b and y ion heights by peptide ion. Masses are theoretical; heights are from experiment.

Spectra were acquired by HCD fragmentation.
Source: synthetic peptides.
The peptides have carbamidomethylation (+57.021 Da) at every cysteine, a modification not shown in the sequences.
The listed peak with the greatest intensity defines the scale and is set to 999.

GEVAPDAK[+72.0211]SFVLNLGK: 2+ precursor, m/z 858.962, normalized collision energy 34
147.113 118 y1+
187.071 707 b2+
204.134 289 y2+
286.140 999 b3+
317.218 175 y3+
357.177 139 b4+
431.261 296 y4+
454.230 18 b5+
544.345 288 y5+
640.294 24 b7+
643.414 166 y6+
680.877 712 y12++
716.396 81 y13++
790.482 143 y7+
877.514 446 y8+
1077.630 190 y9+
1148.667 212 y10+
1263.694 184 y11+
1360.747 778 y12+
1431.784 94 y13+

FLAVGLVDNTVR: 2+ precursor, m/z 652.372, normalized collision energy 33
175.119 621 y1+
261.160 618 b2+
332.197 460 b3+
375.235 59 y3+
489.278 202 y4+
604.305 79 y5+
703.373 323 y6+
816.457 134 y7+
873.479 999 y8+
972.547 369 y9+
1043.584 525 y10+
1156.668 62 y11+

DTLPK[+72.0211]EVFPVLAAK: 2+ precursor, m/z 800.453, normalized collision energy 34
147.113 244 y1+
217.082 216 b2+
218.150 222 y2+
289.187 197 y3+
330.166 81 b3+
402.271 177 y4+
427.219 490 b4+
428.227 51 b7++
501.340 24 y5+
587.348 48 y10++
598.392 520 y6+
635.874 999 y11++
692.416 56 y12++
745.461 338 y7+
844.529 260 y8+
973.572 481 y9+
1173.688 204 y10+
1270.741 542 y11+

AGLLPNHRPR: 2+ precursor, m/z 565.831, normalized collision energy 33
175.119 31 y1+
242.150 223 b3+
272.172 79 y2+
355.234 18 b4+
388.717 191 y6++
445.259 49 y7++
530.312 23 y9++
565.332 38 y4+
566.330 999 b6+
703.389 12 b7+
776.427 215 y6+
859.490 21 b8+

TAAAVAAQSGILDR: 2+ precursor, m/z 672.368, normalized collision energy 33
173.092 282 b2+
175.119 170 y1+
244.129 434 b3+
290.146 32 y2+
315.166 375 b4+
403.230 60 y3+
414.235 82 b5+
485.272 36 b6+
516.314 23 y4+
556.309 17 b7+
573.336 111 y5+
660.367 206 y6+
771.400 59 b9+
788.426 228 y7+
859.463 491 y8+
930.500 999 y9+
1029.569 416 y10+
1100.606 184 y11+
1169.616 51 b13+
1171.643 123 y12+